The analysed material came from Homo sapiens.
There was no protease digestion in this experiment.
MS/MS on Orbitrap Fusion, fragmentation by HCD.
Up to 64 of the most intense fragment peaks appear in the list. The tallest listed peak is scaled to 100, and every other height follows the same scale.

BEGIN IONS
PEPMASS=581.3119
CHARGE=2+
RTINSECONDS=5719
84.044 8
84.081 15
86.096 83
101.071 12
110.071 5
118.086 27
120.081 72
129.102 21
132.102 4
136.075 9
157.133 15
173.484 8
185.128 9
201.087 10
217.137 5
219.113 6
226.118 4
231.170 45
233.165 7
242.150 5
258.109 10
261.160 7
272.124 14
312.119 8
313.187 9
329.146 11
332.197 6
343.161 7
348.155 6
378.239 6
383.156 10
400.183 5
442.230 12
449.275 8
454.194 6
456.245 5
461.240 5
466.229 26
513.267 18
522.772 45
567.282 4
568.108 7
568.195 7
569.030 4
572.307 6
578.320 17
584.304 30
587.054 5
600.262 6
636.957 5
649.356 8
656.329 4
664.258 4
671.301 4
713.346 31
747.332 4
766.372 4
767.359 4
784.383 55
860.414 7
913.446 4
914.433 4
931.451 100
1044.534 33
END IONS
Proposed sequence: ALQEAAEAFLV
Confidence: firm, 99%
Monoisotopic mass: 1160.6077 Da
Error: +1.3 ppm
Bonds covered: 9 of 10
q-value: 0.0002
Protein match: Histone H3-like centromeric protein A (CENPA, P49450)
Residues: 93-103
Order not fixed by the main ion series: A1-L2
Interpreted peaks: imm E-H2O = 84.044 | imm L/I = 86.096 | imm Q = 101.071 | y1 = 118.086 | imm F = 120.081 | a2 = 157.133 | b2 = 185.128 | internal EA = 201.087 | internal AF = 219.113 | y2 = 231.170 | internal FL-CO = 233.165 | internal LQ = 242.150 | internal QE = 258.109 | internal FL = 261.160 | internal EAA = 272.124 | b3 = 313.187 | internal QEA = 329.146 | internal AFL = 332.197 | internal AAEA = 343.161 | internal EAF = 348.155 | y3 = 378.239 | internal QEAA = 400.183 | b4 = 442.230 | y4 = 449.275 | internal EAFL = 461.240 | b5 = 513.267 | b6-NH3 = 567.282 | precursor-H2O++ = 572.307 | y5 = 578.320 | b6 = 584.304 | y6 = 649.356 | b7 = 713.346 | b8-H2O = 766.372 | b8-NH3 = 767.359 | b8 = 784.383 | b9-H2O = 913.446 | b9-NH3 = 914.433 | b9 = 931.451 | b10 = 1044.534